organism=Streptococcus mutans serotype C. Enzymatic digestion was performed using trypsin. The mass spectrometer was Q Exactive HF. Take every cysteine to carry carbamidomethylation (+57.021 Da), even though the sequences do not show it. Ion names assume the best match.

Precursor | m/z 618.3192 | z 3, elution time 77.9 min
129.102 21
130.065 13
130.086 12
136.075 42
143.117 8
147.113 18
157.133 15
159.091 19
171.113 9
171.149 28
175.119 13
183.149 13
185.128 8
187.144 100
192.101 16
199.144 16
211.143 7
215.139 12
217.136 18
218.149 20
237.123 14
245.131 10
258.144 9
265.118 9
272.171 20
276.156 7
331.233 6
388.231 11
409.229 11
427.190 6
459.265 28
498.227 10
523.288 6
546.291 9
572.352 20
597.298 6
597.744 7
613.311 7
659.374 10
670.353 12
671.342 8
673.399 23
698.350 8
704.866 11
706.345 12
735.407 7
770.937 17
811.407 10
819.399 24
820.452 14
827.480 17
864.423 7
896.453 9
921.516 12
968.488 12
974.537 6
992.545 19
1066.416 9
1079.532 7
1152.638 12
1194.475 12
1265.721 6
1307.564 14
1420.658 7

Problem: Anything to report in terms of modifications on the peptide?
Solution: Nope.

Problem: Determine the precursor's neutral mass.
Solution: Computed: 1851.936 Da. Method: (m/z − 1.00728) × 3.

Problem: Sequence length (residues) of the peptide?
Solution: It has 17 residues.

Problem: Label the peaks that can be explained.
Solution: Imm-Y = 136.08; y1+ = 175.12; a2+ = 237.12; b2+ = 265.12; y3+ = 388.23; internal PSNQ = 427.19; y4+ = 459.27; internal PSNQA = 498.23; y5+ = 572.35; internal PSNQAV = 597.30; y6+ = 673.40; y7+ = 820.45; y8+ = 921.52; y9-H2O+ = 974.54; y9+ = 992.55

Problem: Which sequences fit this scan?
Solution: YTPSNQAVATFTLAVNR
Confidence: fairly confident

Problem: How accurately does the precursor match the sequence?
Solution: Against the calculated m/z of 618.3232, the error is -6.5 ppm.